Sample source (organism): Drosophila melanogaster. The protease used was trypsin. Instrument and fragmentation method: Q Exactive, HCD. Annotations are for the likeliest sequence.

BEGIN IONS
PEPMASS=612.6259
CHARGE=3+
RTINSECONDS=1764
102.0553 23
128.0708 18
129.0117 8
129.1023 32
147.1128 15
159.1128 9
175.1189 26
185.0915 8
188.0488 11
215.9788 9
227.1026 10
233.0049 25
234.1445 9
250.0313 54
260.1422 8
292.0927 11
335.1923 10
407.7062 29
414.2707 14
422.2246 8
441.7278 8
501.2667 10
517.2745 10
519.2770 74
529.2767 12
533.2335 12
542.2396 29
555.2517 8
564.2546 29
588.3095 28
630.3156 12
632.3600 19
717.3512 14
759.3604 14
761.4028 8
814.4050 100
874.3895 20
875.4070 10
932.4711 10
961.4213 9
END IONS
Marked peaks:
| m/z | ion |
|---|---|
| 147.11 | y1 |
| 234.14 | y2 |
| 335.19 | y3 |
| 422.22 | y4 |
| 519.28 | y5 |
| 260.14 | y5^2 |
| 632.36 | y6 |
| 761.40 | y7 |
| 529.28 | b5 |
| 630.32 | b6 |
| 759.36 | b7 |
| 874.39 | b8 |
| 961.42 | b9 |
| 129.10 | y1-H2O |
| 501.27 | y5-H2O |
| 159.11 | a2 |
| 102.06 | imm(E) |
First choice: SVRGETEDSNELPSTSK (confidence 99%)
PTMs: none
Backbone bonds with an ion: 12 of 16
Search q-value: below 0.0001